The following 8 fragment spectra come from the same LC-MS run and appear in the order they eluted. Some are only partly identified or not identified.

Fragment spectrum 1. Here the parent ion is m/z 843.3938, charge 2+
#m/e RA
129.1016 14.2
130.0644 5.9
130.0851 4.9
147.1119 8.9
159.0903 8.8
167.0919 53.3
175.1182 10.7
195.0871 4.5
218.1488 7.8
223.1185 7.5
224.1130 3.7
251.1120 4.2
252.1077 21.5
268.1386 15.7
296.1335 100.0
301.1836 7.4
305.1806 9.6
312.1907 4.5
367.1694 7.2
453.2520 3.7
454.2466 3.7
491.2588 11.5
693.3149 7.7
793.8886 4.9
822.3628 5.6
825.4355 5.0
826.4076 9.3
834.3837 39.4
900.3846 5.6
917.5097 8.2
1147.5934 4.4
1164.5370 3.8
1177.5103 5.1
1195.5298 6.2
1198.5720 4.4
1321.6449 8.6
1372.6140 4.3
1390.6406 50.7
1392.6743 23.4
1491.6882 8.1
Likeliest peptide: H(+57.02)TPEGATLESDWSAK
Est. probability: 50%
Alternative assignments: (+57.02)-HTPEGATLESDWSAK (confidence 40%)
Peak identities, taking the likeliest candidate:
ion	m/z
y1-H2O	129.1016
y1-NH3	130.0851
y1	147.1119
immonium W	159.0903
a1	167.0919
y2	218.1488
a2	268.1386
b2	296.1335
y3	305.1806
y4	491.2588
y6	693.3149
y7	822.3628
prec-H2O(2+)	834.3837
y11	1164.5370
b11-H2O	1177.5103
y13	1390.6406
y14	1491.6882

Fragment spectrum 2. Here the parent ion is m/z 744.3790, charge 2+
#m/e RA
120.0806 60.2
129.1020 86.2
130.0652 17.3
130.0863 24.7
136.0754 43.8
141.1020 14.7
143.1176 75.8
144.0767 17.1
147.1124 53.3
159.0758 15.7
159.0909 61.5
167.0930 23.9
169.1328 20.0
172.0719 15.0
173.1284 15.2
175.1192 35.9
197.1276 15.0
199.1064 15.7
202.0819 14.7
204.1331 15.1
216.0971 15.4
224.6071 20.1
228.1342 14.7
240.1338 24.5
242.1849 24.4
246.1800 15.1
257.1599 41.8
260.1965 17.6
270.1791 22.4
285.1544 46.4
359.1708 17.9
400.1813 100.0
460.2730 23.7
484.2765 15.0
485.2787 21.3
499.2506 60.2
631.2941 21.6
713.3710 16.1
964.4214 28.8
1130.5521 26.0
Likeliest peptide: LLPTVGC(+71.04)EADAATR
Est. probability: 35%
Alternative assignments: none in contention
Peak identities:
ion	m/z
y1	175.1192
y12(2+)	631.2941
y9	964.4214

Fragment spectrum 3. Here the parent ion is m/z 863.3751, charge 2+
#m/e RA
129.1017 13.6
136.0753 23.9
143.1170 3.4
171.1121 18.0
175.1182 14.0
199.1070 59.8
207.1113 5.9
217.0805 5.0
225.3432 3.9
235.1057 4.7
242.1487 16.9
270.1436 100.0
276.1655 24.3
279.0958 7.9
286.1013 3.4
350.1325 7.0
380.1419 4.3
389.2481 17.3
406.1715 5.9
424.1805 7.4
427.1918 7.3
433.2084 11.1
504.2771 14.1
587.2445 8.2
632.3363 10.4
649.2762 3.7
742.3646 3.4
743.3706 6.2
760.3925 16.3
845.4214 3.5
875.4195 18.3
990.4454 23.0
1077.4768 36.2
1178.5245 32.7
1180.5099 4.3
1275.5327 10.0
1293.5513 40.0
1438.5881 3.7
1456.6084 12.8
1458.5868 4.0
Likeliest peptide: (+27.99)-GLAYDTSDDQQDITR
Est. probability: 85%
Alternative assignments: none in contention
PTMs: formylation on the N-terminus; Explained intensity: 88%; Bond coverage: 13 of 14; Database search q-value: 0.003; Order not shown by the fragments: G1-L2
Peak identities:
ion	m/z
immonium Y	136.0753
a2	171.1121
y1	175.1182
b2	199.1070
internal-AY-CO	207.1113
internal-DT	217.0805
internal-AY	235.1057
a3	242.1487
b3	270.1436
y2	276.1655
internal-YD	279.0958
internal-AYD	350.1325
internal-YDT	380.1419
y3	389.2481
b4	433.2084
y4	504.2771
y5	632.3363
b6	649.2762
y6-NH3	743.3706
y6	760.3925
y7	875.4195
y8	990.4454
y9	1077.4768
y10	1178.5245
y11-H2O	1275.5327
y11	1293.5513
y12	1456.6084

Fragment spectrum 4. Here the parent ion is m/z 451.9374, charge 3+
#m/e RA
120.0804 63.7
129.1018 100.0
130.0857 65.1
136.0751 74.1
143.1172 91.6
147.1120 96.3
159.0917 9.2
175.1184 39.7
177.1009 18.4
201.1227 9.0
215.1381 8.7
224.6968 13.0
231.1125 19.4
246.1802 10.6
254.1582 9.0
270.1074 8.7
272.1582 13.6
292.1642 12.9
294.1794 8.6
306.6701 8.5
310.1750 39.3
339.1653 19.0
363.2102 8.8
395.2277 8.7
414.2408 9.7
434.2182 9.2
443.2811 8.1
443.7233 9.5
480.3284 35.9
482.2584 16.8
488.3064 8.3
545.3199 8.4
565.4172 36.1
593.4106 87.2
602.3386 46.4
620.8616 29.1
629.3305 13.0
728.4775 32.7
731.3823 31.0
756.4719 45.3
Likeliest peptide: IPD(+57.02)KEILEIVK
Est. probability: 15%
Alternative assignments: IPDKE(+57.02)ILEIVK (confidence 15%); IPDKEILE(+57.02)IVK (confidence 5%)
Peak identities, taking the likeliest candidate:
ion	m/z
y1-H2O	129.1018
y1-NH3	130.0857
y1	147.1120
y2	246.1802
y10(3+)	414.2408
y4	488.3064
y10(2+)	620.8616

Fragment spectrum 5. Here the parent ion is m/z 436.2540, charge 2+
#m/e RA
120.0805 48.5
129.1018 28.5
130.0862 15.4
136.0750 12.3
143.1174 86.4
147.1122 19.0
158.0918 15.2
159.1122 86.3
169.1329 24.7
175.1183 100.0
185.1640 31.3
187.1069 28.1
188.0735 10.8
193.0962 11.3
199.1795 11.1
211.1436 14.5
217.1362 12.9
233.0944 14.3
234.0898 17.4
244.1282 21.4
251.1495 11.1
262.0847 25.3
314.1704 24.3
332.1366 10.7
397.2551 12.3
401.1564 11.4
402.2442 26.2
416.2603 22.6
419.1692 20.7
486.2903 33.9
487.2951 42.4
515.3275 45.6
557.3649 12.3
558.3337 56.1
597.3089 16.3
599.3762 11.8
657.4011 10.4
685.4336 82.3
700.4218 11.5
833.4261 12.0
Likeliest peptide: (+27.99)-SVVAAGLAR
Est. probability: 80%
Alternative assignments: S(+27.99)VVAAGLAR (confidence 5%)
Peak identities, taking the likeliest candidate:
ion	m/z
y1-NH3	158.0918
y1	175.1183
a2	187.1069
b3	314.1704
y4	416.2603
y5	487.2951
y6	558.3337
y7	657.4011

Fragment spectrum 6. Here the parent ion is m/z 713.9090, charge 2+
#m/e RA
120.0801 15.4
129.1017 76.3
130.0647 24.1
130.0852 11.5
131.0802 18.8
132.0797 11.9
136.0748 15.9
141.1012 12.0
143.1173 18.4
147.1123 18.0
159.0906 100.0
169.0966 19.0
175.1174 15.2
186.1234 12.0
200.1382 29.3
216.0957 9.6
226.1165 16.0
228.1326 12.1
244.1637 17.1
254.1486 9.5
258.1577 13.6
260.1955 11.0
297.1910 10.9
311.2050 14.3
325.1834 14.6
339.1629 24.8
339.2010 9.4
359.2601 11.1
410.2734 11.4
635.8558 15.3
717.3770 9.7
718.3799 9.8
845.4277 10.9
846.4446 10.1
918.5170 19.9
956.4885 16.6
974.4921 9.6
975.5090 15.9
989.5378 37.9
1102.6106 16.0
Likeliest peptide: VGPALAC(+71.04)GNTIVLK
Est. probability: 70%
Alternative assignments: none in contention
Peak identities:
ion	m/z
a2	129.1017
y1-NH3	130.0852
y1	147.1123
internal-GPA	226.1165
b3	254.1486
y2	260.1955
a4	297.1910
b4	325.1834
internal-GPAL	339.2010
y3	359.2601
y12(2+)	635.8558
y8	918.5170
y9	989.5378
y10	1102.6106

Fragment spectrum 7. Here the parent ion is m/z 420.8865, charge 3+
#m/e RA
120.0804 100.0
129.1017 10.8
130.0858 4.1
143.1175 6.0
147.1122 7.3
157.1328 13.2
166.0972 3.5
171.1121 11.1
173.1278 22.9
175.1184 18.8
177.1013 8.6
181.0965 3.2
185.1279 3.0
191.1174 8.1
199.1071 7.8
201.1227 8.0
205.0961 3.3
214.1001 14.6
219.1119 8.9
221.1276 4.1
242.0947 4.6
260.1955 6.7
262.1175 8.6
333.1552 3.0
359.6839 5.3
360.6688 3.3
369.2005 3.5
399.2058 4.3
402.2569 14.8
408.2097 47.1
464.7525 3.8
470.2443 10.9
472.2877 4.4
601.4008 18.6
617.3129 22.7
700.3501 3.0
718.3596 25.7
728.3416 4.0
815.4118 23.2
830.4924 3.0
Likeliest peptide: GGFALPTFTH(+57.02)R
Est. probability: 90%
Alternative assignments: none in contention
PTMs: carbamidomethylation on H10; Explained intensity: 71%; Bond coverage: 8 of 10; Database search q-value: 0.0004; Order not shown by the fragments: G1-F3
Peak identities:
ion	m/z
immonium F	120.0804
internal-AL-CO	157.1328
internal-PT-CO	171.1121
y1	175.1184
internal-GF-CO	177.1013
internal-PT-H2O	181.0965
internal-AL	185.1279
internal-FA-CO	191.1174
internal-PT	199.1071
internal-GF	205.0961
internal-FA	219.1119
b3	262.1175
b4	333.1552
y5(2+)	359.6839
y2	369.2005
y6-H2O(2+)	399.2058
y6(2+)	408.2097
y7(2+)	464.7525
y3	470.2443
y4	617.3129
y5-H2O	700.3501
y5	718.3596
y6	815.4118

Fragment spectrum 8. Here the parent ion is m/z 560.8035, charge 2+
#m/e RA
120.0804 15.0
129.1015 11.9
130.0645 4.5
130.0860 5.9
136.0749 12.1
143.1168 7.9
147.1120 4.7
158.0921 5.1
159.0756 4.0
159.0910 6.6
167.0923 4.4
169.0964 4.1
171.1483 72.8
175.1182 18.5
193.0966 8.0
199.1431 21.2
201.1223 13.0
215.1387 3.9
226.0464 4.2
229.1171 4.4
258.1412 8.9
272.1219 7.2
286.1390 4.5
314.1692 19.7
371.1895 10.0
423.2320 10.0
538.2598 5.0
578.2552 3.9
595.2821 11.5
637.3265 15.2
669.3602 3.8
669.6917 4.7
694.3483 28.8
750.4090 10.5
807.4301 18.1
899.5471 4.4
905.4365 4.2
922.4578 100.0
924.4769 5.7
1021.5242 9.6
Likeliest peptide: VVDIVD(+57.02)TFR
Est. probability: 60%
Alternative assignments: VVD(+57.02)IVDTFR (confidence 10%)
Peak identities, taking the likeliest candidate:
ion	m/z
immonium F	120.0804
y1-NH3	158.0921
a2	171.1483
y1	175.1182
b2	199.1431
internal-DI-CO	201.1223
internal-DI	229.1171
internal-VD(+57.02)	272.1219
b3	314.1692
y3	423.2320
y4-NH3	578.2552
y4	595.2821
y5	694.3483
y6	807.4301
y7-NH3	905.4365
y7	922.4578
y8	1021.5242

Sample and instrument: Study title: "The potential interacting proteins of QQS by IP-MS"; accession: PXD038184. The biological material was derived from Arabidopsis thaliana. The study looks for proteins that interact with QQS during Arabidopsis pollen development. Anther proteins from wild type and from plants overexpressing tagged QQS (35S:QQS-Flag or 35S:QQS-GFP) at flower stages 12-15 were immunoprecipitated with anti-Flag or GFP-Trap beads and analysed by mass spectrometry. Recorded for this sample: material: anthers; time: flower stage 12-15; extract: immunoprecipitate. The proteins had been digested by trypsin. Instrument and fragmentation method: LTQ, HCD.